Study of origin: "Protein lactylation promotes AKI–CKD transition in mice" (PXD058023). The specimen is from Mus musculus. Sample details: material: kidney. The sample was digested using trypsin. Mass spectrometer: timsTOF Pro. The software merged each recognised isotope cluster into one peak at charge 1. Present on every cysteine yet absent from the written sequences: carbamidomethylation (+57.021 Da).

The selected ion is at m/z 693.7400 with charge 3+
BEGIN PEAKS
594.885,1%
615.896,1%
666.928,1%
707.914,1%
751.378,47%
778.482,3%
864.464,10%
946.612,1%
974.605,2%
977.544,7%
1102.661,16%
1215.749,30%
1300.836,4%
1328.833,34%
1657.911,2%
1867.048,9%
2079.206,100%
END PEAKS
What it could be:
  IVK(+86.04)THLPVQLLPSSFWK [40%]
  anything else [60%]
Neutral mass: 2078.198 Da
Ions assigned:
- 707.914: y12(2+)
- 751.378: y6
- 778.482: b6
- 864.464: y7
- 946.612: a8
- 974.605: b8
- 977.544: y8
- 1102.661: b9
- 1215.749: b10
- 1300.836: a11
- 1328.833: b11
- 1867.048: y15
- 2079.206: precursor